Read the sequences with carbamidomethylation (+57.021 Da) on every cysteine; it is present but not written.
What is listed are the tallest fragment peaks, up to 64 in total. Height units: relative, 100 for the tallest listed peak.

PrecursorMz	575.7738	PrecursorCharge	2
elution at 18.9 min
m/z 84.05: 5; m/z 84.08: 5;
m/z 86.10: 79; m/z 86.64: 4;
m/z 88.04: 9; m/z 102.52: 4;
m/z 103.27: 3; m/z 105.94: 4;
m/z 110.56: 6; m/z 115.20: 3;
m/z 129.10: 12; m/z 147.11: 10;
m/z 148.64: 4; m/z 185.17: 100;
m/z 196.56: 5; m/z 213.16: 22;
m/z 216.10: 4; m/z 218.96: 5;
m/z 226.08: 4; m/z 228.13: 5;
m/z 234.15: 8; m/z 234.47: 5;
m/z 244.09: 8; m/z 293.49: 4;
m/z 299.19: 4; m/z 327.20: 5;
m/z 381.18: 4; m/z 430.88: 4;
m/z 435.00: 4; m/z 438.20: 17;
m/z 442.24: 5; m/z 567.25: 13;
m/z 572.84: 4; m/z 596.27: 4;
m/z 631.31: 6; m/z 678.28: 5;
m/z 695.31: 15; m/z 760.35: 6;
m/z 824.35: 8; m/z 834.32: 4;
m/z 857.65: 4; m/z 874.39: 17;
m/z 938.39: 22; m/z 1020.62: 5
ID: VINEQEGM[Oxidation]SK 99%
Theoretical neutral mass: 1149.5336 Da; Matched intensity: 80%; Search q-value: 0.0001; Source protein: Argininosuccinate synthase (ASS1, A0A671YST2); Position in protein: 234-243; Observed mass: 1149.533 Da; Order taken from the database: V1-I2
Peak identities:
- E-18 immonium, 84.05
- K-17 immonium, 84.08
- L/I immonium, 86.10
- y1-18, 129.10
- y1, 147.11
- a2, 185.17
- b2, 213.16
- int(NE-28), 216.10
- int(NE-18), 226.08
- int(IN), 228.13
- y2, 234.15
- int(NE), 244.09
- b3, 327.20
- y3, 381.18
- y4, 438.20
- y5, 567.25
- y6-64, 631.31
- y6-17, 678.28
- y6, 695.31
- y7-64, 760.35
- y7, 824.35
- y8-64, 874.39
- y8, 938.39

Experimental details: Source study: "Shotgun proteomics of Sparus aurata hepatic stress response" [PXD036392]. Sample from Sparus aurata. Experimental condition: material: liver; trial: net handling; time: 45 days. Protein digestion was performed with trypsin. Spectrometer: Q Exactive.